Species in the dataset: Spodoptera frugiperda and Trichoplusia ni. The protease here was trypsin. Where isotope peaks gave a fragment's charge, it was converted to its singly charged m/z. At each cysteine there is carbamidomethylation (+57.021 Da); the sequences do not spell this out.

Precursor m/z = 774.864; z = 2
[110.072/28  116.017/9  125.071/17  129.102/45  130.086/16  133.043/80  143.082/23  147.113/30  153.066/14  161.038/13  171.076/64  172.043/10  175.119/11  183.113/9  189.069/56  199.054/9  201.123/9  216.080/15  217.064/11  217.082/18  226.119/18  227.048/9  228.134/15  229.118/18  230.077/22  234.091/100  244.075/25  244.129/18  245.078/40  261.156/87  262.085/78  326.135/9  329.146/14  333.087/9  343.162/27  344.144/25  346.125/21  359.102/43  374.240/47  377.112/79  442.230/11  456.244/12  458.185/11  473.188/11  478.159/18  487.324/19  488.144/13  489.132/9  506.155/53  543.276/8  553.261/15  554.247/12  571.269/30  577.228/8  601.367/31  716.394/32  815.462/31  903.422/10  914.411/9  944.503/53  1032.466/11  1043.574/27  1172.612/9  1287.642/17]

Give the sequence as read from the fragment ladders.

Converting the precursor at m/z 774.864 (2+) to neutral mass gives 1547.713 Da.

y series (read from the C-terminus; start 19.018, water plus a proton):
y1 147.113: +128.095 = K
y2 261.156: +114.043 = N
y3 374.240: +113.084 = L/I
y4 487.324: +113.084 = L/I
y5 601.367: +114.043 = N
y6 716.394: +115.027 = D
y7 815.462: +99.068 = V
y8 944.503: +129.041 = E
y9 1043.574: +99.071 = V
y10 1172.612: +129.038 = E
y11 1287.642: +115.030 = D
Last y -> MH+ (whole peptide): 261.08 = a gap consistent with C(+57.02) + T, or M(+15.99) + N

The b-ion series, read from the N-terminus, with a start of 1.007 (one proton):
b2 262.085: +261.078 = a gap consistent with C(+57.02) + T, or M(+15.99) + N
b3 377.112: +115.027 = D
b4 506.155: +129.043 = E

That gives <261.078>DEVEVDNLLNK; these steps do not settle the rest. Any L could be I.

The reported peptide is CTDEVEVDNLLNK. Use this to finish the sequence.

Gap 261.078 -> C[Carbamidomethyl]T (261.078)
Whole peptide: calculated 1547.714 Da, measured 1547.713.

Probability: 99%
Peak labels:
y1+: 147.11
y2+: 261.16
y3+: 374.24
y4+: 487.32
y5+: 601.37
y6+: 716.39
y7+: 815.46
y8+: 944.50
y9+: 1043.57
y10+: 1172.61
y11+: 1287.64
b2+: 262.09
b3+: 377.11
b4+: 506.16
y1-H2O+: 129.10
y1-NH3+: 130.09
y2-NH3+: 244.13
b2-H2O+: 244.08
b3-H2O+: 359.10
b4-H2O+: 488.14
a1+: 133.04
a2+: 234.09
a4+: 478.16
EV-CO internal: 201.12
TD internal: 217.08
NL internal: 228.13
EV internal: 229.12
DN internal: 230.08
DE internal: 245.08
DEV-H2O internal: 326.14
VDN internal: 329.15
DNL internal: 343.16
DEV internal: 344.14
TDE internal: 346.13
VDNL internal: 442.23
DNLL internal: 456.24
EVDN internal: 458.19
DEVE internal: 473.19